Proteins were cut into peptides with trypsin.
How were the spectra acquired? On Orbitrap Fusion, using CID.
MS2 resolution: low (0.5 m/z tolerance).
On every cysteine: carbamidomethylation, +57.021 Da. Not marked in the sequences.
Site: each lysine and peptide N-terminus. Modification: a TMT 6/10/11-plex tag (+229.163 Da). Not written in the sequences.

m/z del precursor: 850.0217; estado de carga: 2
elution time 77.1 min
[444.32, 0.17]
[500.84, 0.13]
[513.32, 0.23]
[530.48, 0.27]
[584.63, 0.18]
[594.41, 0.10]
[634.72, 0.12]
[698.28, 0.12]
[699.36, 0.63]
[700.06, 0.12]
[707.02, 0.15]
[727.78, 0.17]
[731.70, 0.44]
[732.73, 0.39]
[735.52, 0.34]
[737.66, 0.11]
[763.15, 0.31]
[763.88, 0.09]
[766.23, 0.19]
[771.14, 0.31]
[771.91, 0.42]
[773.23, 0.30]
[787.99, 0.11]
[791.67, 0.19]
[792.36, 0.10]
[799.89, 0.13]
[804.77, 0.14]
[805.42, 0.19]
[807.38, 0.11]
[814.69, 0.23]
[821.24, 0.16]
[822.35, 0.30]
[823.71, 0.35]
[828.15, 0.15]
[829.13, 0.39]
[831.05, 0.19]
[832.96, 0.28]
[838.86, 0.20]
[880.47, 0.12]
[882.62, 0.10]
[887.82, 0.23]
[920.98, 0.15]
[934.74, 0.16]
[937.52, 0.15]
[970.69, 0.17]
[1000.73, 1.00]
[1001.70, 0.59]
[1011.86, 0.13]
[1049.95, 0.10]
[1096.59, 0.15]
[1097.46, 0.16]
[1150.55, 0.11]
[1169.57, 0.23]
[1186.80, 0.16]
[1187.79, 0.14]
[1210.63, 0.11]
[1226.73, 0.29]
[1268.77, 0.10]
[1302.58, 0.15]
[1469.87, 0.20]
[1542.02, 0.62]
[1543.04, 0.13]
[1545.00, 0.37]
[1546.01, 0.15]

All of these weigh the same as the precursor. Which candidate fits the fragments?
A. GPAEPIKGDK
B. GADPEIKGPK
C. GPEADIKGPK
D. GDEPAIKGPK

Selected: C, GPEADIKGPK.

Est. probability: 99%
Peak annotations:
y5(2+)	500.84
b3	513.32
y3	530.48
b5	699.36
y9(2+)	707.02
y5	1000.73
y5 13C	1001.70
b7	1169.57
y7	1186.80
y7 13C	1187.79
b8	1226.73